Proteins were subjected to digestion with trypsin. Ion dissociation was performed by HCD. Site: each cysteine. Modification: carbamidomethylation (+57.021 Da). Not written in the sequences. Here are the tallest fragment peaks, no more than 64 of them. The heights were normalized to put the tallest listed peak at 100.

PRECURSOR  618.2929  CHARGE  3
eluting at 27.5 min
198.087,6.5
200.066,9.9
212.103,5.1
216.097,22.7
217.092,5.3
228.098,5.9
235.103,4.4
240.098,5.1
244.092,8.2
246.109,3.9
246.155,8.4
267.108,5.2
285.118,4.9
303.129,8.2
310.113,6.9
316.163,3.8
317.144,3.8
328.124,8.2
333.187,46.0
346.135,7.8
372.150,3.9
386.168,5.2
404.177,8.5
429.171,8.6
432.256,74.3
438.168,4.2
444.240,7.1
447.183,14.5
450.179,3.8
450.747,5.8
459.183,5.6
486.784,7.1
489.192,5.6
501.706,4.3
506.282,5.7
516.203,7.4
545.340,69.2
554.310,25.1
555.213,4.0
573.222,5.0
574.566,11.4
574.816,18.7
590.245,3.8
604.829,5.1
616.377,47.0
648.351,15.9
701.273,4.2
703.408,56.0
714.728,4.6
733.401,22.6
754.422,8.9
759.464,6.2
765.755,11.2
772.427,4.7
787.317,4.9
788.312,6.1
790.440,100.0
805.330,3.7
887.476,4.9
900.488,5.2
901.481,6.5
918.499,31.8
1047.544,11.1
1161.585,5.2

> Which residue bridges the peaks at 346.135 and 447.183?
The residue mass of threonine (T) is 101.048, which matches the gap of 101.048.

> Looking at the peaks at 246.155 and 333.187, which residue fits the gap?
A gap of 87.032 fits serine (S), residue mass 87.032.

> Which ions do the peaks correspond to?
| m/z | ion |
|---|---|
| 198.087 | internal SQ-H2O |
| 200.066 | b2-H2O+ |
| 216.097 | internal SQ |
| 228.098 | internal TSG-H2O |
| 244.092 | internal NE |
| 246.109 | internal TSG |
| 246.155 | y2+ |
| 285.118 | internal QSS-H2O |
| 303.129 | internal QSS |
| 316.163 | y3-NH3+ |
| 317.144 | internal SQT |
| 328.124 | b3-H2O+ |
| 333.187 | y3+ |
| 346.135 | b3+ |
| 372.150 | internal NEQ |
| 404.177 | internal SQTS |
| 429.171 | b4-H2O+ |
| 432.256 | y4+ |
| 447.183 | b4+ |
| 450.747 | y9-H2O++ |
| 459.183 | internal NEQS |
| 516.203 | b5-H2O+ |
| 545.340 | y5+ |
| 573.222 | b6-H2O+ |
| 616.377 | y6+ |
| 703.408 | y7+ |
| 772.427 | y8-H2O+ |
| 788.312 | b8-H2O+ |
| 790.440 | y8+ |
| 900.488 | y9-H2O+ |
| 918.499 | y9+ |
| 1047.544 | y10+ |
| 1161.585 | y11+ |

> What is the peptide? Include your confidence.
{"[+43.0058]-SSQTSGTNEQSSAIVSAR": "firm"}